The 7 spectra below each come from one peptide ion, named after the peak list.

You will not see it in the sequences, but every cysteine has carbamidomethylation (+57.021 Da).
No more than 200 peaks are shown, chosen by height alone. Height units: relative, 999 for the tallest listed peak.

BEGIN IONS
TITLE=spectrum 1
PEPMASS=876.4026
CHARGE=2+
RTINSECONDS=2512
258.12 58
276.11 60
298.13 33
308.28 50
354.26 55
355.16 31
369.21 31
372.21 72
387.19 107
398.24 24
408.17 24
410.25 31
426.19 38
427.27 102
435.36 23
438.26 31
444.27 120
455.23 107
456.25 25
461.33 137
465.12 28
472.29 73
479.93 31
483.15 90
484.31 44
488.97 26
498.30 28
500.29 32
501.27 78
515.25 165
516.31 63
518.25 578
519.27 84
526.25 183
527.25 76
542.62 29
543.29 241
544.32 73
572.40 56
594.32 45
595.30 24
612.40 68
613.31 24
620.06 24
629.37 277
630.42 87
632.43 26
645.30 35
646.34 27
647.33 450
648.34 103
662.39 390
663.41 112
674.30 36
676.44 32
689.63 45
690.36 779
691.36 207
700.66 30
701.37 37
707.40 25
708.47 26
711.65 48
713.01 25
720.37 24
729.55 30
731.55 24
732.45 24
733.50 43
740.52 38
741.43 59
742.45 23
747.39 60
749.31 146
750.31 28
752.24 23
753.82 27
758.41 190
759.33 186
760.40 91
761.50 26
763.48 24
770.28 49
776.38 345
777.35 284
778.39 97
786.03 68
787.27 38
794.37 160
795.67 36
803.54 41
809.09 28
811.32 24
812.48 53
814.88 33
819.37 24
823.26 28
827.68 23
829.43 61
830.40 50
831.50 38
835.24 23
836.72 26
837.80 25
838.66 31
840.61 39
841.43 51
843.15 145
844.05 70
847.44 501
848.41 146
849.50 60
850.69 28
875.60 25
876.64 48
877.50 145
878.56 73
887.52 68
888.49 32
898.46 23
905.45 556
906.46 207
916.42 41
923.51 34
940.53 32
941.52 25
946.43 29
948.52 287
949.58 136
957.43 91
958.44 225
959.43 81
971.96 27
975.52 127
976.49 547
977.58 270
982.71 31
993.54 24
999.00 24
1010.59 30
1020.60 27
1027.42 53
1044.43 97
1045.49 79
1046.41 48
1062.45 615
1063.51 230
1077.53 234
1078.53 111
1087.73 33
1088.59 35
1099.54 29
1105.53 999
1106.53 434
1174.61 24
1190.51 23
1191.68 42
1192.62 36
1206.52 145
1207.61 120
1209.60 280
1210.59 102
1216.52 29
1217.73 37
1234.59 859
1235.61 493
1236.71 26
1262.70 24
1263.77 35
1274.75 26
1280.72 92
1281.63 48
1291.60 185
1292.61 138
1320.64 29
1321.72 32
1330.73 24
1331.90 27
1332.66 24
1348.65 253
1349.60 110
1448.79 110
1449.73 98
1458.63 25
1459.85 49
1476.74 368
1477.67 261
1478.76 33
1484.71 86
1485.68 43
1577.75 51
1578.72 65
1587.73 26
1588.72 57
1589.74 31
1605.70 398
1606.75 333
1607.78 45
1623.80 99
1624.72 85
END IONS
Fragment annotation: 276.11 -> y_2, 461.33 -> y_4, 518.25 -> y_5, 647.33 -> y_6, 776.38 -> y_7, 847.44 -> y_8, 975.52 -> y_9, 1062.45 -> y_10, 1209.60 -> y_11, 1280.72 -> y_12, 1484.71 -> y_14, 472.29 -> b_4, 543.29 -> b_5, 690.36 -> b_6, 777.35 -> b_7, 905.45 -> b_8, 976.49 -> b_9, 1105.53 -> b_10, 1234.59 -> b_11, 1291.60 -> b_12, 1348.65 -> b_13, 1476.74 -> b_14, 1605.70 -> b_15, 258.12 -> y_2-H2O, 387.19 -> y_3-NH3, 500.29 -> y_5-H2O, 501.27 -> y_5-NH3, 629.37 -> y_6-H2O, 758.41 -> y_7-H2O, 829.43 -> y_8-H2O, 957.43 -> y_9-H2O, 1623.80 -> y_15-NH3, 455.23 -> b_4-NH3, 526.25 -> b_5-NH3, 887.52 -> b_8-H2O, 1088.59 -> b_10-NH3, 1216.52 -> b_11-H2O, 1458.63 -> b_14-H2O, 1587.73 -> b_15-H2O, 1588.72 -> b_15-NH3, 515.25 -> a_5, 662.39 -> a_6, 749.31 -> a_7, 948.52 -> a_9, 1077.53 -> a_10, 444.27 -> a_4 or y_4-NH3, 958.44 -> b_9-H2O or y_9-NH3, 456.25 -> b_4-NH3 M+1, 519.27 -> y_5 M+1, 527.25 -> b_5-NH3 M+1, 544.32 -> b_5 M+1, 630.42 -> y_6-H2O M+1, 648.34 -> y_6 M+1, 691.36 -> b_6 M+1, 778.39 -> b_7 M+1, 848.41 -> y_8 M+1, 906.46 -> b_8 M+1, 977.58 -> b_9 M+1, 1063.51 -> y_10 M+1, 1106.53 -> b_10 M+1, 1210.59 -> y_11 M+1, 1235.61 -> b_11 M+1, 1281.63 -> y_12 M+1, 1292.61 -> b_12 M+1, 1349.60 -> b_13 M+1, 1477.67 -> b_14 M+1, 1485.68 -> y_14 M+1, 1589.74 -> b_15-NH3 M+1, 1606.75 -> b_15 M+1, 1624.72 -> y_15-NH3 M+1
Best match: (pyro)-QRGFAFSQAEEGGQEK, 0.99

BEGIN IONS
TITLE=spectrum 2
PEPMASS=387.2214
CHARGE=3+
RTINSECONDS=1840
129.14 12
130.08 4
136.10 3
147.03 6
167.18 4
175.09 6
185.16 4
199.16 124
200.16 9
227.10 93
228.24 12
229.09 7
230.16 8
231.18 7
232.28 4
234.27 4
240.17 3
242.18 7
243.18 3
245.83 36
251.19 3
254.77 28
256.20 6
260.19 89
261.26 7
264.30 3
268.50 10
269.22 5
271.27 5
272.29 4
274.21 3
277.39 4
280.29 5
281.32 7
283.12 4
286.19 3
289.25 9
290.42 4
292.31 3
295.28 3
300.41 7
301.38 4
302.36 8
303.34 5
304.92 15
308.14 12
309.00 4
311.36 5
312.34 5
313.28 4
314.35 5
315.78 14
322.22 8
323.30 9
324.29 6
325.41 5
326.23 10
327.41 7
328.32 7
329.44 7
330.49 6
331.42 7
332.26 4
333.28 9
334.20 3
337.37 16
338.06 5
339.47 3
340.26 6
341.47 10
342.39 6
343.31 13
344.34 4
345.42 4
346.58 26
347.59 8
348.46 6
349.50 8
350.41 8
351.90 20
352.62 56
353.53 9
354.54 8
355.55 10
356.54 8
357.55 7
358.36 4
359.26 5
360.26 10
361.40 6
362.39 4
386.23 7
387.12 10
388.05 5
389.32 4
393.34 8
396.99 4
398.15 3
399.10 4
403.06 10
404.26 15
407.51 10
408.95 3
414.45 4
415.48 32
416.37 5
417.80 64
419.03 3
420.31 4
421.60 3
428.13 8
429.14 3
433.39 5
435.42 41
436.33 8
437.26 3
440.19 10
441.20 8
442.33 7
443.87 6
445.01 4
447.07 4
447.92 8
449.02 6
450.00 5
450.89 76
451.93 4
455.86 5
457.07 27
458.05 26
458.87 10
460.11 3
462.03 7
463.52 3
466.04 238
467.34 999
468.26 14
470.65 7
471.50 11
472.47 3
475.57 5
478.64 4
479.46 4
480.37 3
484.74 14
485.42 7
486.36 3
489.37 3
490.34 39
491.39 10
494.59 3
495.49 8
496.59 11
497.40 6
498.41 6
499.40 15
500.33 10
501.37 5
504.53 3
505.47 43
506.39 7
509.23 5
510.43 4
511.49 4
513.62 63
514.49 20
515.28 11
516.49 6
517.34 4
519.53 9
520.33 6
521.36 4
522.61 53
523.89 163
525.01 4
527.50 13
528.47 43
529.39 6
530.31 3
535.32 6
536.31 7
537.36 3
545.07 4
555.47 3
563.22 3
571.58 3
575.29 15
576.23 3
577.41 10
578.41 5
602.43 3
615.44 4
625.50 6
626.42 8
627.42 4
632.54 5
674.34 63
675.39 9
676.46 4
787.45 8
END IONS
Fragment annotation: 260.19 -> y_2, 417.80 -> y_7^2, 467.34 -> y_8^2, 523.89 -> y_9^2, 227.10 -> b_2, 450.89 -> b_8^2, 199.16 -> a_2
Best match: LLVGNKCDLK, 0.90

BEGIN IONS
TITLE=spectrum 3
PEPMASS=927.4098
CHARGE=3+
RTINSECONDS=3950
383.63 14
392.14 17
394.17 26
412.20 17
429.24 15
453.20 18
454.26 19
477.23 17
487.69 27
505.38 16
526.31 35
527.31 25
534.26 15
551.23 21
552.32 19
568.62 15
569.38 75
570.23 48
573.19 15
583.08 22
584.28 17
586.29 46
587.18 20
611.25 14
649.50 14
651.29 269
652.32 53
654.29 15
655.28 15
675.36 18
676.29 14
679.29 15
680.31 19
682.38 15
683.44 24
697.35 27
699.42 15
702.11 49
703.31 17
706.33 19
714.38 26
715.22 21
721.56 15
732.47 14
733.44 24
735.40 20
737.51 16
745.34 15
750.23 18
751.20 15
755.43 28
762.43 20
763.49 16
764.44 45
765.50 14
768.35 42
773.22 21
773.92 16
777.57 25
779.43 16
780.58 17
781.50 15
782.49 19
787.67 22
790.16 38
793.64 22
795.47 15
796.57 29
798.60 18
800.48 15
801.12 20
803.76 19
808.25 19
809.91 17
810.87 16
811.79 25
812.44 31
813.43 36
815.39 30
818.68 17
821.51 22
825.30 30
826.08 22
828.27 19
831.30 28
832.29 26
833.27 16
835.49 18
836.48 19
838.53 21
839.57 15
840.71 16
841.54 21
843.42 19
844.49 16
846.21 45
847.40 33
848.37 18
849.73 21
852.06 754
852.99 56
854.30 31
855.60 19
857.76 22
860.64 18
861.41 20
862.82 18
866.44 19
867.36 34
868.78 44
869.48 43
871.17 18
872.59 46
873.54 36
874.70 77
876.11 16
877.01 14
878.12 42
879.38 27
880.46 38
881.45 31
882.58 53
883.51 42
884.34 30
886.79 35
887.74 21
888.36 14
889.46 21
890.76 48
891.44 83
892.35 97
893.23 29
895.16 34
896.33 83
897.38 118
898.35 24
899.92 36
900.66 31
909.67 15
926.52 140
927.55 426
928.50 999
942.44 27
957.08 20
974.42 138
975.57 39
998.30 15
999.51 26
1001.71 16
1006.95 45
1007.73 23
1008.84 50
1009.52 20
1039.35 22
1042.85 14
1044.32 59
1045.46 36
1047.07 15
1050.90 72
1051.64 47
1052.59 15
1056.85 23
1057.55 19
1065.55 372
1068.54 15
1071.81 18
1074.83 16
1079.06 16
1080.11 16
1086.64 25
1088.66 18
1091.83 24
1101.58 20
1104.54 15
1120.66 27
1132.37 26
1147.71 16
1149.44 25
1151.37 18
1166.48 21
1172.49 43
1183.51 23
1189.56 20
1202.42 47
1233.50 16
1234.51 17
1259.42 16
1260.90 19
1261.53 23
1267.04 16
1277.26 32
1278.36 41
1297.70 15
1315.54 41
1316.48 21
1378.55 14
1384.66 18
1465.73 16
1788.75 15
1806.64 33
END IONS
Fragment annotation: 651.29 -> y_5, 764.44 -> y_6, 974.42 -> y_8, 1465.73 -> y_12, 897.38 -> b_7, 1044.32 -> b_8, 1202.42 -> b_10, 1315.54 -> b_11, 1806.64 -> b_15, 1065.55 -> b_18^2, 652.32 -> y_5 M+1, 765.50 -> y_6 M+1, 898.35 -> b_7 M+1, 975.57 -> y_8 M+1, 1045.46 -> b_8 M+1, 1316.48 -> b_11 M+1
Best match: EECADYEFGTLSDCEPIIPMYLK, 0.90

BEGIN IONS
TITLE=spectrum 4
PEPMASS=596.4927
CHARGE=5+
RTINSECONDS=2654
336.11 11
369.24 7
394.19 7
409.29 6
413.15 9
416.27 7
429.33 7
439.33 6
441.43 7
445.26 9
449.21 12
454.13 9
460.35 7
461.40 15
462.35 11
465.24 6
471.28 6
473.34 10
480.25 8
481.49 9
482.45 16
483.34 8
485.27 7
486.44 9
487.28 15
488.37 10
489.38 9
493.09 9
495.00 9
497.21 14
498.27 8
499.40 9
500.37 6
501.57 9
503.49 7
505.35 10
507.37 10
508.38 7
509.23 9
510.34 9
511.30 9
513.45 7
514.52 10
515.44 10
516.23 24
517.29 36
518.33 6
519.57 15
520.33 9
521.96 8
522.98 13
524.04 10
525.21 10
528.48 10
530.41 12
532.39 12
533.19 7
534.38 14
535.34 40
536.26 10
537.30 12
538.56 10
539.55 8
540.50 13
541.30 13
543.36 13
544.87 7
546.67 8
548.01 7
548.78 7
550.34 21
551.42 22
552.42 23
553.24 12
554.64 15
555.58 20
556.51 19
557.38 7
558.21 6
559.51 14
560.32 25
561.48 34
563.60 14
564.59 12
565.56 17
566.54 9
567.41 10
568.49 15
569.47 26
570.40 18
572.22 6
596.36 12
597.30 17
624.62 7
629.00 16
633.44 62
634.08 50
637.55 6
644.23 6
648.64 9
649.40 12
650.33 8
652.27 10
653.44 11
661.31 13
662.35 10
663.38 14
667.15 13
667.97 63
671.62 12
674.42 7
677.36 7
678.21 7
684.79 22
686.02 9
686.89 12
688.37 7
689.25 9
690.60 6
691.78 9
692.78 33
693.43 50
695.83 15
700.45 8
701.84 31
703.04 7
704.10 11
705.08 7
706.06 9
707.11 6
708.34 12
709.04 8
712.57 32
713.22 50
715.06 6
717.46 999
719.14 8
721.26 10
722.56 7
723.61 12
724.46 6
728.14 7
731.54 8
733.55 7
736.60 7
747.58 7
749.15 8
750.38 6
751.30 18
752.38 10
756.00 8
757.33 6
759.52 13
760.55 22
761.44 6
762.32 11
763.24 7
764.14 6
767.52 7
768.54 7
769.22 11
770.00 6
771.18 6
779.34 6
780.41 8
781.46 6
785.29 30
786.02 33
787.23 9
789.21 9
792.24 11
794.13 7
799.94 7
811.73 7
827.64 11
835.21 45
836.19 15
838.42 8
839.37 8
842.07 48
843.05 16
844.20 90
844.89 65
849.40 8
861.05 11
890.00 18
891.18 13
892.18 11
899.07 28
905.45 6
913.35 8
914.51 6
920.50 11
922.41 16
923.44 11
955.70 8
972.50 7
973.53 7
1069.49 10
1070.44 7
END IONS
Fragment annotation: 835.21 -> y_7, 535.34 -> y_9^2, 844.20 -> y_22^3, 517.29 -> b_9^2, 760.55 -> b_14^2, 842.07 -> b_15^2, 836.19 -> y_7 M+1
Best match: IPTHPETEQPKGFGYVQFSNMEDAKK, 0.90

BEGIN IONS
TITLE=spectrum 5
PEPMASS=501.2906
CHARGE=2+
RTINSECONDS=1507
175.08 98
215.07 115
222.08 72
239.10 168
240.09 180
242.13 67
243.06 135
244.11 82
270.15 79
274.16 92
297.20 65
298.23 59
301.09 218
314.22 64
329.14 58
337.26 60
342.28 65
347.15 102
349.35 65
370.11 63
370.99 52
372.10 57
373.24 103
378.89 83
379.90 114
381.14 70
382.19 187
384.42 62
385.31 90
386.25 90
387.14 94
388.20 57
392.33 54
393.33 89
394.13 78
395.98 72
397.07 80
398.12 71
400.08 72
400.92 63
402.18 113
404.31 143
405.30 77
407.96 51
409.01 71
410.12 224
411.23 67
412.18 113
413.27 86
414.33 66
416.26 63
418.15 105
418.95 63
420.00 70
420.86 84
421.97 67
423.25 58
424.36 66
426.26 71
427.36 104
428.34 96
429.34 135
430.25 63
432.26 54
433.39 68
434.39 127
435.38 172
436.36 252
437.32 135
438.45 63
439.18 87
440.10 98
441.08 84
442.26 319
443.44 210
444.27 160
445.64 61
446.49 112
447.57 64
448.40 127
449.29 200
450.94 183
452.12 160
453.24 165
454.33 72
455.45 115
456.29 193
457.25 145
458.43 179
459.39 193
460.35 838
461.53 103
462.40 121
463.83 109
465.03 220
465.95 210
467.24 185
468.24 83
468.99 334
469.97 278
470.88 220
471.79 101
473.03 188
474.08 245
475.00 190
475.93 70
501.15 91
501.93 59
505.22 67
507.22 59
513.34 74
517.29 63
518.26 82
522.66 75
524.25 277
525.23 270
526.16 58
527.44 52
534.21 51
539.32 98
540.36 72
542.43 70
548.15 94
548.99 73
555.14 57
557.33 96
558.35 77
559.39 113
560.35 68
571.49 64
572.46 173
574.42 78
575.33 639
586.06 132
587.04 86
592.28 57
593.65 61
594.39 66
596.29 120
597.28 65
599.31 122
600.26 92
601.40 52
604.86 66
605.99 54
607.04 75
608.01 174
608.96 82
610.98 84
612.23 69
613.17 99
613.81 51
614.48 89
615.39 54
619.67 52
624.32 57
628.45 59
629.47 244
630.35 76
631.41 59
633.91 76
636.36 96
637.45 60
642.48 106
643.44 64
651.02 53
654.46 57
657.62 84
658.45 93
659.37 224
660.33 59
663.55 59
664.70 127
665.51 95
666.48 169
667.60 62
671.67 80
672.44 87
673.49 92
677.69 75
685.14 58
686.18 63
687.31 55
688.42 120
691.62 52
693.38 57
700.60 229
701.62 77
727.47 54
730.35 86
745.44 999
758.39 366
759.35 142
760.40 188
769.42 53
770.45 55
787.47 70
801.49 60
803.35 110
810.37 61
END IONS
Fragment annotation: 175.08 -> y_1, 274.16 -> y_2, 373.24 -> y_3, 460.35 -> y_4, 575.33 -> y_5, 688.42 -> y_6, 745.44 -> y_7, 314.22 -> b_3, 427.36 -> b_4, 629.47 -> b_6, 239.10 -> b_2-H2O, 240.09 -> b_2-NH3, 297.20 -> b_3-NH3, 461.53 -> y_4 M+1, 630.35 -> b_6 M+1
Best match: QKGIDSVVR, 0.99

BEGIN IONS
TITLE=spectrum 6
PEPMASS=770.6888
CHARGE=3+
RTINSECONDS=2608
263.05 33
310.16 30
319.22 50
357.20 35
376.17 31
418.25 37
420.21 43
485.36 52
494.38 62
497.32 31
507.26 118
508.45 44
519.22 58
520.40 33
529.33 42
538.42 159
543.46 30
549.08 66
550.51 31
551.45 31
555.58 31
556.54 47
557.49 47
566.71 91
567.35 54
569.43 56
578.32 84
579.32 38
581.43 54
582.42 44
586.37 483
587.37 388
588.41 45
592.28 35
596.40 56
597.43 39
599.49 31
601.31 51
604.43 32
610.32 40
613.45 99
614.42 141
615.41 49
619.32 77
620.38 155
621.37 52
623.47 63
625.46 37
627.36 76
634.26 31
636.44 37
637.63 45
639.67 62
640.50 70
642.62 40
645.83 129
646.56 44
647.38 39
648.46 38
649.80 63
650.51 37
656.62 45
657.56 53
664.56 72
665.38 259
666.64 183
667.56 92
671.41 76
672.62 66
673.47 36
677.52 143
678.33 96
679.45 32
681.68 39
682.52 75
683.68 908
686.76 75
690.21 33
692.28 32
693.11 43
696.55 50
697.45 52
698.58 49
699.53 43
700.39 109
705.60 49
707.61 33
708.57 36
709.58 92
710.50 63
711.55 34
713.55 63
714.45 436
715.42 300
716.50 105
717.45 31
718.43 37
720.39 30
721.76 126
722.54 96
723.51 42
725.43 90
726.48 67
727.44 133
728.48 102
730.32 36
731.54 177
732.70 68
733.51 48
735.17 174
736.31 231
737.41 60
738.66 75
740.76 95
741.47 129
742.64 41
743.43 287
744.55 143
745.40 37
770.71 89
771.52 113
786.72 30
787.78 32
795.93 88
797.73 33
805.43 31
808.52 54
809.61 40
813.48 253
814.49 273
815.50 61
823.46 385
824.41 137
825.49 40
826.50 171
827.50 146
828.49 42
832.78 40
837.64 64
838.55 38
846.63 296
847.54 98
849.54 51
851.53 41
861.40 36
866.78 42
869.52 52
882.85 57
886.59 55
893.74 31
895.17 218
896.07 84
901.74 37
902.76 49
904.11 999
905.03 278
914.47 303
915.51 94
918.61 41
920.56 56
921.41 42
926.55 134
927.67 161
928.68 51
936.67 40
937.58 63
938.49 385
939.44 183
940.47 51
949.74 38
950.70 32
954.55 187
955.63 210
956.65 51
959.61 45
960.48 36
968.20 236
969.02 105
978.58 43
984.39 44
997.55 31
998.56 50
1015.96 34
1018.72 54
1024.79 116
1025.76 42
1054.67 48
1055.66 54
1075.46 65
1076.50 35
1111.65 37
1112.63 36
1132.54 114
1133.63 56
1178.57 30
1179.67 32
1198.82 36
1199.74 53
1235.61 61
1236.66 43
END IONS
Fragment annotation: 507.26 -> y_5, 578.32 -> y_6, 665.38 -> y_7, 736.31 -> y_8, 823.46 -> y_9, 938.49 -> y_10, 538.42 -> y_11^2, 1132.54 -> y_12, 566.71 -> y_12^2, 731.54 -> y_15^2, 795.93 -> y_16^2, 846.63 -> y_17^2, 904.11 -> y_18^2, 968.20 -> y_19^2, 645.83 -> y_19^3, 376.17 -> b_3, 619.32 -> b_5, 720.39 -> b_6, 849.54 -> b_7, 978.58 -> b_8, 1178.57 -> b_10, 1235.61 -> b_11, 814.49 -> b_15-H2O^2, 683.68 -> y_20^3 or b_20^3, 508.45 -> y_5 M+1, 579.32 -> y_6 M+1, 737.41 -> y_8 M+1, 824.41 -> y_9 M+1, 939.44 -> y_10 M+1, 1133.63 -> y_12 M+1, 1236.66 -> b_11 M+1
Best match: FDLKDTEESLGHDSASASSASR, 0.99

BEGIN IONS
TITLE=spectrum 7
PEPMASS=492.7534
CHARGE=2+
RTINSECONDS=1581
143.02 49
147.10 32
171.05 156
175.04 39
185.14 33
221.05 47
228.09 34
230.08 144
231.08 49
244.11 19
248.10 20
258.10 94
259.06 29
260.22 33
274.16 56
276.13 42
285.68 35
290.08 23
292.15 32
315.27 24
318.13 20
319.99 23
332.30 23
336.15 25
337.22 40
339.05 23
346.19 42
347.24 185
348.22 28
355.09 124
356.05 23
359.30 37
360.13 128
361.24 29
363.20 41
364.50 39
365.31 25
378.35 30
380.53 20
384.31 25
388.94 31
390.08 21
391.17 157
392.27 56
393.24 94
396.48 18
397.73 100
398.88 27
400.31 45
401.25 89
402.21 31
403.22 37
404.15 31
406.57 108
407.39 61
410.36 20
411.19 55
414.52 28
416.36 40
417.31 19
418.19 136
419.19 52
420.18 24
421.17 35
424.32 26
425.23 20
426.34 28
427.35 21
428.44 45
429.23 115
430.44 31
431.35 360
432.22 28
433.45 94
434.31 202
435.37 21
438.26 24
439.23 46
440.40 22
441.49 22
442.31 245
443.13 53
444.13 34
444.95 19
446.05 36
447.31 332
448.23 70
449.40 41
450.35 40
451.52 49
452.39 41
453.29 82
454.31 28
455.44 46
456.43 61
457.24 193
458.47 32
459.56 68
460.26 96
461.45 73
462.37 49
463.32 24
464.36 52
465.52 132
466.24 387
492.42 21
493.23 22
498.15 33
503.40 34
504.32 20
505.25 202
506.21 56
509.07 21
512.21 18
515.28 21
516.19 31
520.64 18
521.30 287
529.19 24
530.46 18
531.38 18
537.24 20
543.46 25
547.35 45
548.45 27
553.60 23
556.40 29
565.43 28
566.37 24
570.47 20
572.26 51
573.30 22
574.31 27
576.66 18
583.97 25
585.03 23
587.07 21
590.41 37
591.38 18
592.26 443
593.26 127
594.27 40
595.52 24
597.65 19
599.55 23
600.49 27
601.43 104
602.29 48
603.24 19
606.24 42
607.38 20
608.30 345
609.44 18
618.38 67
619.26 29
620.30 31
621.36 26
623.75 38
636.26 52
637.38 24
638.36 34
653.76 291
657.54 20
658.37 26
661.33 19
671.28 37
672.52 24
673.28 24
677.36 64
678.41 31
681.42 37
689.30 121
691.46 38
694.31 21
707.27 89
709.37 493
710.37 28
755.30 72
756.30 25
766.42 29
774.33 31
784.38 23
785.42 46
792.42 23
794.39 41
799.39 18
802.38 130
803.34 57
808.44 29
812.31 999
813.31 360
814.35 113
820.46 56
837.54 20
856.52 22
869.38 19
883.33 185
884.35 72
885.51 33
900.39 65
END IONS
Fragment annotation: 147.10 -> y_1, 260.22 -> y_2, 347.24 -> y_3, 434.31 -> y_4, 521.30 -> y_5, 608.30 -> y_6, 709.37 -> y_7, 276.13 -> b_2, 638.36 -> b_6, 258.10 -> b_2-H2O, 360.13 -> b_3-NH3, 620.30 -> b_6-H2O, 707.27 -> b_7-H2O, 361.24 -> b_3-NH3 M+1, 435.37 -> y_4 M+1, 609.44 -> y_6 M+1, 710.37 -> y_7 M+1
Best match: QFTSSSSIK, 0.95

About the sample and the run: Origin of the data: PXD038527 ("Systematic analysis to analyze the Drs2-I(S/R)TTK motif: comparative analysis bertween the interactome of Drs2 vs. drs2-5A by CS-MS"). Sampled organism(s): Saccharomyces cerevisiae. Enzyme: trypsin. Acquired on LTQ Orbitrap Velos with CID. Expect fragment mass errors of up to 0.5 m/z.